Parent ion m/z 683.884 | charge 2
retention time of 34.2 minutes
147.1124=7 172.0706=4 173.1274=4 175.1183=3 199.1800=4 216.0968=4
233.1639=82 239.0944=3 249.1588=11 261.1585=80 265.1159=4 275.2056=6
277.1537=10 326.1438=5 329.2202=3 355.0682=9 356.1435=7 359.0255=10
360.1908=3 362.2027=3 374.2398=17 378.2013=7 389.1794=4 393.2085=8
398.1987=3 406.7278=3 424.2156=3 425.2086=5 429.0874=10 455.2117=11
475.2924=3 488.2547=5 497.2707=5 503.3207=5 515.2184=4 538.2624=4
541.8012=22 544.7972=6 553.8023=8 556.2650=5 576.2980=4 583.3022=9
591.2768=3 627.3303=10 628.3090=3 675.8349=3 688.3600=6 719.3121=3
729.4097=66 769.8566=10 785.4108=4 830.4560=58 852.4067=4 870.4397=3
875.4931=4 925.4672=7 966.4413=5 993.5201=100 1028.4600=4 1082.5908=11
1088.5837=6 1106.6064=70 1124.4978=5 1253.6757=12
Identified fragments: y8 (993.5201); a2 (233.1639); b2 (261.1585); y9 (1106.6064); y6 (729.4097); y7 (830.4560); b3 (374.2398); y10 (1253.6757); internal PEEV (455.2117); internal IY-CO (249.1588); y10++ (627.3303); internal IY (277.1537); internal PEEVK (583.3022); y9++ (553.8023); internal PEE (356.1435); y1 (147.1124); internal IYT (378.2013); y9-H2O++ (544.7972); y2 (275.2056); y9-H2O (1088.5837); y8-H2O++ (488.2547); y8++ (497.2707); y4 (503.3207); internal YT (265.1159); y7-H2O++ (406.7278); internal IYT-H2O (360.1908)
Best hit: IFIYTPEEVKK (confidence 0.99)
Mods: none | Formula: C66H103N13O18 | Theoretical neutral mass: 1365.7544 Da | Share of listed intensity explained: 75% | Bonds covered: 8 of 10 | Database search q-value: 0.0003 | Measured neutral mass: 1365.753 Da

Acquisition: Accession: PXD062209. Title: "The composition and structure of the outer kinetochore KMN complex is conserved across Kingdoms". The sample under study is from Arabidopsis thaliana. Arabidopsis cell cultures expressing GSrhino-tagged baits; GSrhino affinity pull-down, on-bead tryptic digestion; LC-MS/MS on Q Exactive; NSAF-based filtering against a control AP-MS dataset. Sample details: material: cell suspension culture; extract: GSrhino affinity purification, on-bead digest. Protein cleavage by trypsin. Instrument used: Q Exactive.